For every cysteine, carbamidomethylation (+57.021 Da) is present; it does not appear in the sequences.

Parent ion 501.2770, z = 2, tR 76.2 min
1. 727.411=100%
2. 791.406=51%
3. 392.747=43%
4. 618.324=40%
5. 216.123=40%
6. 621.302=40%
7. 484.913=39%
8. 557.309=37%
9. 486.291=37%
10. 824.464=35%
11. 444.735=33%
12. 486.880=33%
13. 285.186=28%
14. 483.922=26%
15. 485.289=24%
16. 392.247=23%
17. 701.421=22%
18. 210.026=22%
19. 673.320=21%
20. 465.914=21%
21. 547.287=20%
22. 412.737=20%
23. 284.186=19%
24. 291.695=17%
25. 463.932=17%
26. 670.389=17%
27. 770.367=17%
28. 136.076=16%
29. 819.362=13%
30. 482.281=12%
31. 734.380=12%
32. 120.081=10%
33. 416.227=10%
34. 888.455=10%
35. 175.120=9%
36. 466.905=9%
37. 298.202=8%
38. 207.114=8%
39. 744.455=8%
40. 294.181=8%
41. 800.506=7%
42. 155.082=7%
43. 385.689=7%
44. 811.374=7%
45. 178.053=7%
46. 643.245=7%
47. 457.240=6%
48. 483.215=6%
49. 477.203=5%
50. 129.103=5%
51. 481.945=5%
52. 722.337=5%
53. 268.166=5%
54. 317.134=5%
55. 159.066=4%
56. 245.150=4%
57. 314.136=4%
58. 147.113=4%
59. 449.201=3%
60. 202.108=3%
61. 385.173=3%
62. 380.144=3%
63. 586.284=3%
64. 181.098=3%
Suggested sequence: IPGLGELM[+15.9949]R
Match confidence: 90%
Alternatives: none close
Modifications: oxidation on M8; Elemental formula: C43H76N12O13S; Mass error: +1.9 ppm; Explained intensity: 30%; From protein: Partial AB-hydrolase lipase domain-containing protein (CHLRE_12g541352v5, A0A2K3D712); Observed mass: 1000.539 Da
Peaks accounted for: y7-CH4SO = 727.411; y7 = 791.406; y5 = 621.302; y8-CH4SO = 824.464; y8^2+ = 444.735; y8-CH4SO^2+ = 412.737; y6-CH4SO = 670.389; y6 = 734.380; y8 = 888.455; y1 = 175.120; b3 = 268.166

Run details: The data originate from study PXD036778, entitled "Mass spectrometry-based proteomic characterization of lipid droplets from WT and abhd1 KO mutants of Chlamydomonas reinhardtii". Source species: Chlamydomonas reinhardtii. Experimental condition: material: isolated lipid droplets; treatment: nitrogen starvation; genotype: wild type. The protease here was trypsin. Spectrometer: Q Exactive HF.